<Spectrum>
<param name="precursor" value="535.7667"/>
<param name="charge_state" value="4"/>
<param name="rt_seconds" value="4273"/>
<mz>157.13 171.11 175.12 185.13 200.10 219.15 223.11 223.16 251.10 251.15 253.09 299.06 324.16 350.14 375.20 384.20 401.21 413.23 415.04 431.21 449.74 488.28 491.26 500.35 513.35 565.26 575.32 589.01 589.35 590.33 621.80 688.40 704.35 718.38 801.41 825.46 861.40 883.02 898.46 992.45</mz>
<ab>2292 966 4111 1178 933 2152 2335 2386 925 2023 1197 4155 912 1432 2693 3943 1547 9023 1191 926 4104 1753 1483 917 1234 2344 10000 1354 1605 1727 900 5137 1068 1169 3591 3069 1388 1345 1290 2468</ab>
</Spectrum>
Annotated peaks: 575.32 y5+; 175.12 y1+; 449.74 y8++; 801.41 y7+; 375.20 y3+; 992.45 b8+; 223.16 internal-HL-CO; 565.26 b9++; 157.13 internal-LA-CO; 251.15 internal-HL; 488.28 y4+; 401.21 y7++; 861.40 b7+; 898.46 y8+; 253.09 b2+; 185.13 internal-LA; 704.35 y6+; 431.21 b7++; 324.16 internal-PPE; 621.80 b10++
Sequence: DHMHLNLMHLPPESLAER (near certain, 99%)
Elemental formula: C92H146N28O27S2; Precursor error: +1.1 ppm; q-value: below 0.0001; Protein: Succinate dehydrogenase flavoprotein subunit (sdhA, Q59661); Species: Paracoccus denitrificans; Order not shown by the fragments: D1-H2, M3-L7, A16-E17

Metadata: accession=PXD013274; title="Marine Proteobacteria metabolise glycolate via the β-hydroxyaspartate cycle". The sample is from Paracoccus denitrificans PD1222. Sample conditions: strain: PD1222; material: cells; time: mid-exponential phase; extract: SDS lysate, tryptic peptides (SP3). Protein cleavage by trypsin. The experiment used Q Exactive as its mass spectrometer.